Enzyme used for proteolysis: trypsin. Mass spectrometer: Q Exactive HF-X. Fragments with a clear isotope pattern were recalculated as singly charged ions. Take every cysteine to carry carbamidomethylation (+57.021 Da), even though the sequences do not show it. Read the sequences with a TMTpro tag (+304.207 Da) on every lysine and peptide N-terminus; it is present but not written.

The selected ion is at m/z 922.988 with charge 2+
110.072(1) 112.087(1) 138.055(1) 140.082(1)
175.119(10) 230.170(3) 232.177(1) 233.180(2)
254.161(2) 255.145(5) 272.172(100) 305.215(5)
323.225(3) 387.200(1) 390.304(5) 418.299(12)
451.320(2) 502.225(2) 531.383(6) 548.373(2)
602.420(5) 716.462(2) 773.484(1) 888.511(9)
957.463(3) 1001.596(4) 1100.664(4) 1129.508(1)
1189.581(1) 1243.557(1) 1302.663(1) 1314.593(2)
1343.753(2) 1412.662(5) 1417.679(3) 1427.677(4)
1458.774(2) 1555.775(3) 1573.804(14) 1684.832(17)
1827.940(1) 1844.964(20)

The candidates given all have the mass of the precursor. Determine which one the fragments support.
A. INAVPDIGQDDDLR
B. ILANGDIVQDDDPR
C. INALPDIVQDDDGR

B, that is, ILANGDIVQDDDPR.

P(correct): 0.99
Marked peaks:
imm. R-NH3: 112.087
y1: 175.119
y2-H2O: 254.161
y2-NH3: 255.145
y2: 272.172
cleaved tag: 305.215
y3: 387.200
a1: 390.304
b1: 418.299
y4: 502.225
b2: 531.383
b3: 602.420
b4: 716.462
b5: 773.484
b6: 888.511
y8: 957.463
b7: 1001.596
b8: 1100.664
y10: 1129.508
y11: 1243.557
y12: 1314.593
b10: 1343.753
y13: 1427.677
b11: 1458.774
b12: 1573.804
parent: 1844.964